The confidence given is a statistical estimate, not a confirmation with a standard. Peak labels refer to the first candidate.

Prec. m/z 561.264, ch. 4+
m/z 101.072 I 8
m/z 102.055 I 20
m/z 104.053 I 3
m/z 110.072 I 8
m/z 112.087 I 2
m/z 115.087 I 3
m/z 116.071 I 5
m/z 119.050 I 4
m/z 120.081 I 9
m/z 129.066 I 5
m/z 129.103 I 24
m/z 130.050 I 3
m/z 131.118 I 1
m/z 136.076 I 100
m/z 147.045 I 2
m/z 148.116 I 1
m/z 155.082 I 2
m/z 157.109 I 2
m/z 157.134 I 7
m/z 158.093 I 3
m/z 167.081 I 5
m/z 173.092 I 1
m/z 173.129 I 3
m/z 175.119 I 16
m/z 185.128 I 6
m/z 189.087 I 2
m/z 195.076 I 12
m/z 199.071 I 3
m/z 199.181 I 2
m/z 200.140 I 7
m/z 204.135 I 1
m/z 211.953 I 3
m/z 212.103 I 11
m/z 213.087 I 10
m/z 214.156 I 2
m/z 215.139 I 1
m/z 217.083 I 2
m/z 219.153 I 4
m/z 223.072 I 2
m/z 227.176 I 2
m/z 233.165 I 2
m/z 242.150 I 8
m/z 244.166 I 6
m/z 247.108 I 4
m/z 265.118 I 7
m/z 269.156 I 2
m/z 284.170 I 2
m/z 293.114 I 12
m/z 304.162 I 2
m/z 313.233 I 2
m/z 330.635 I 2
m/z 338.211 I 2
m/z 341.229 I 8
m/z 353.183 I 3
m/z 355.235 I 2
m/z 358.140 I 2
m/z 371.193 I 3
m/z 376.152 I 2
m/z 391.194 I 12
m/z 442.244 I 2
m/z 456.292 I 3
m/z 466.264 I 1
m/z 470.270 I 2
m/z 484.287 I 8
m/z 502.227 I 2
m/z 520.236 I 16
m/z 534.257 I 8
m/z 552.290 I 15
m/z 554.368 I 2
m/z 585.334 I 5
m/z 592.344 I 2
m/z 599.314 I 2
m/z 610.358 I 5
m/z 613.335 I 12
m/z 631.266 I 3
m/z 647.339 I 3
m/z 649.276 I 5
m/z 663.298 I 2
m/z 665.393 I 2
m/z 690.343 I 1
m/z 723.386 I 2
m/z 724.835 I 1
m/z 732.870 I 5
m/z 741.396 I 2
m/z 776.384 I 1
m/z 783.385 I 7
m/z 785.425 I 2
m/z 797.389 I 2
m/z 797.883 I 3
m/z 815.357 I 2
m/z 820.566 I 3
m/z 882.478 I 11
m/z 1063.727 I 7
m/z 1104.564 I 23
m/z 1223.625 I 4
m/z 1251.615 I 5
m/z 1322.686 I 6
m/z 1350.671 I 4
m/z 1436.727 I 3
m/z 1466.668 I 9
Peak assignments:
mz,ion
175.119,y1
304.162,y2
391.194,y3
520.236,y4
649.276,y5
1466.668,y12
815.357,y13^2
341.229,b3
484.287,b4
613.335,b5
776.384,b6
1104.564,b9
1251.615,b10
1350.671,b11
732.870,b12^2
797.389,b13^2
157.109,y1-H2O
158.093,y1-NH3
502.227,y4-H2O
631.266,y5-H2O
724.835,y12-H2O^2
313.233,a3
456.292,a4
585.334,a5
1223.625,a10
1322.686,a11
157.134,int. LA-CO
185.128,int. LA
189.087,int. ES-CO
199.071,int. ES-H2O
217.083,int. ES
265.118,int. EY-CO
293.114,int. EY
102.055,E immonium
112.087,R-NH3 immonium
120.081,F immonium
136.076,Y immonium
Potential peptides:
- RLAE[+14.0157]EYGDRFVNEEESER [0.65]
- RLAEE[+14.0157]YGDRFVNEEESER [0.20]
Positional isomers that this scan does not fully resolve.
From protein: Arginine--tRNA ligase (argS, P46906)
Neutral mass: 2241.027 Da

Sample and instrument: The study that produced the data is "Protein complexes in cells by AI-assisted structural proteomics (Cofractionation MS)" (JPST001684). The material is from Bacillus subtilis subsp. subtilis str. 168. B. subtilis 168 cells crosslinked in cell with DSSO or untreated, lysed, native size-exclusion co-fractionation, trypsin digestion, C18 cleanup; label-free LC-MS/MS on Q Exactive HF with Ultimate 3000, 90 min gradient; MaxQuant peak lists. Experimental condition: strain: 168. Digested with trypsin.